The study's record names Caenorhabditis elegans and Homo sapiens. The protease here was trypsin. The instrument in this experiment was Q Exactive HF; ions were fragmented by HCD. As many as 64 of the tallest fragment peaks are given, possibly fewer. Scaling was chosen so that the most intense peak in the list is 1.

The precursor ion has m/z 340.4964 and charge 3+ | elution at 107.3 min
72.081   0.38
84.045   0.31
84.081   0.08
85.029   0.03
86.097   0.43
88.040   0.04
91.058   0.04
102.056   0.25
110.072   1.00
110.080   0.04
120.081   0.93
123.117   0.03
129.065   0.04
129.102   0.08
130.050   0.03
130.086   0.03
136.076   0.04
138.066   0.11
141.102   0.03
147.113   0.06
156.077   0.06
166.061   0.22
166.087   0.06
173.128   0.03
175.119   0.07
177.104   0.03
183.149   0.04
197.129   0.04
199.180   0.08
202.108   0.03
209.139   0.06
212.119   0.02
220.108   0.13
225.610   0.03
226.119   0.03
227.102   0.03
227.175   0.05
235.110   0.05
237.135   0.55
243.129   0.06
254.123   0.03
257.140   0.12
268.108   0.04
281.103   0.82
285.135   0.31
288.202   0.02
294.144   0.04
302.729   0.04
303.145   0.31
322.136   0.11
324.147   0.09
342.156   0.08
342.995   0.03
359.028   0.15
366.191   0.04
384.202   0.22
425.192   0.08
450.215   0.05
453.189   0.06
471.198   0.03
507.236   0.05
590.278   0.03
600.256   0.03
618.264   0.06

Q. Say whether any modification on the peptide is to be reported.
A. No, there is none to report.

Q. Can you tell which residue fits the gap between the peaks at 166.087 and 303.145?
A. Delta = 137.058; match: histidine (H) (residue mass 137.059).

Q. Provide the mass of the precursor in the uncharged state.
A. A neutral mass of 1018.467 Da follows from (m/z − 1.00728) × 3.

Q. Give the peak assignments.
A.
166.087 → y1
303.145 → y2
450.215 → y3
225.610 → y3^2
507.236 → y4
254.123 → y4^2
237.135 → b2
384.202 → b3
285.135 → y2-H2O
618.264 → y5-H2O
366.191 → b3-H2O
209.139 → a2
342.156 → internal-GFH
471.198 → internal-HFEG
72.081 → imm. V
84.045 → imm. E-H2O
102.056 → imm. E
110.072 → imm. H
120.081 → imm. F

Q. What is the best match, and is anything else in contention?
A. VHFEGFHF
How sure: 99%

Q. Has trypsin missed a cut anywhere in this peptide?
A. No.

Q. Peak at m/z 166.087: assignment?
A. The ion y1 gives the peak at m/z 166.087; it corresponds to the last residue (F), charge 1+.